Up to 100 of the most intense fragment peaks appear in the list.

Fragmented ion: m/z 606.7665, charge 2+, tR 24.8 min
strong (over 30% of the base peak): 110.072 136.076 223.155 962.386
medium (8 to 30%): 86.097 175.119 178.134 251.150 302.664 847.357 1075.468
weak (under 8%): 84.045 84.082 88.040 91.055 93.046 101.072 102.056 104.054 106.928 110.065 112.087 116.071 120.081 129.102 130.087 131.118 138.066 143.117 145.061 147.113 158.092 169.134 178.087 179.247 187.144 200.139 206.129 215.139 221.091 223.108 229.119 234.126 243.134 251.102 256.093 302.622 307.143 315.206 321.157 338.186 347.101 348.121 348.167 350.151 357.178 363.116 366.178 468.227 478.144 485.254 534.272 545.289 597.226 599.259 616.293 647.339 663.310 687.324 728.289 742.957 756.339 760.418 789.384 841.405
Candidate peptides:
1) HIDC[Carbamidomethyl]AMFYR (0.99)
Modified residues: carbamidomethylation on C4 | Chemical formula: C53H77N15O14S2 | Calculated mass: 1211.5216 Da | Mass error: -2.6 ppm | Matched intensity: 73% | Bonds covered: 8 of 8 | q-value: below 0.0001 | Protein match: Aldo keto reductase family 1 member B4 (EmuJ_000156400, A0A087VZW9) | Measured neutral mass: 1211.518 Da
Peak labels:
86.097,imm. L/I
88.040,imm. D
104.054,imm. M
110.072,imm. H
112.087,imm. R-NH3
120.081,imm. F
136.076,imm. Y
158.092,y1-NH3
175.119,y1
223.155,a2
229.119,internal-ID
251.150,b2
321.157,y2-NH3
338.186,y2
347.101,internal-DC[Carbamidomethyl]A
348.167,b3-H2O
350.151,internal-AMF
363.116,internal-C[Carbamidomethyl]AM
366.178,b3
468.227,y3-NH3
478.144,internal-DC[Carbamidomethyl]AM
485.254,y3
599.259,y4-NH3
616.293,y4
687.324,y5
728.289,b6
847.357,y6
962.386,y7
1075.468,y8

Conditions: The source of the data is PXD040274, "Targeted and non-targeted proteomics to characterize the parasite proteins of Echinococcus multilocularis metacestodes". The sample was taken from Echinococcus multilocularis. Recorded for this sample: material: metacestode vesicle tissue; method: nanoLC C18, Q Exactive, data-dependent label-free. The peptides result from digestion with trypsin. Fragmentation technique: HCD.